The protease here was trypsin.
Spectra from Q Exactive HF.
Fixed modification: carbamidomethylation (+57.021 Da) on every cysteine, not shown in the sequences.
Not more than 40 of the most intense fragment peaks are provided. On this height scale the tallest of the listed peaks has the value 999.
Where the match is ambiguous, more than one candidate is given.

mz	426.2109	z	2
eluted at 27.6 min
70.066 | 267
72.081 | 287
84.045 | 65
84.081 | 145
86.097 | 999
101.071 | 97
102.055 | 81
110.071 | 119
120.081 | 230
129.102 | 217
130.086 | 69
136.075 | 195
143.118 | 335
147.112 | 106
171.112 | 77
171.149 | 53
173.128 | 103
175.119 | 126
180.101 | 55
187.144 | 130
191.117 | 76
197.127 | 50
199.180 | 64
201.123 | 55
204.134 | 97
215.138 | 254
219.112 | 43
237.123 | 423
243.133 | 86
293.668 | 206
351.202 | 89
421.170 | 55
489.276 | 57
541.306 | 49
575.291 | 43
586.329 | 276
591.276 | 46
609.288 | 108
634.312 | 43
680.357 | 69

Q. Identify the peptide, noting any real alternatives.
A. LEEEFGK [very strong, 99%]

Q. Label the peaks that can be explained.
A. 84.045: immonium E-H2O, 84.081: immonium K-NH3, 86.097: immonium L/I, 102.055: immonium E, 120.081: immonium F, 129.102: y1-H2O, 130.086: y1-NH3, 147.112: y1, 204.134: y2, 215.138: a2, 243.133: b2, 351.202: y3, 591.276: y5-H2O, 609.288: y5

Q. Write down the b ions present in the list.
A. b2.

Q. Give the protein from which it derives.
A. Uncharacterized protein (A0A7M7H3I1), residues 91 to 97 (shared; other genes: 1).

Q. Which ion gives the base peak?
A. The identity of the m/z 86.097 peak is immonium L/I: the immonium ion of leucine or isoleucine.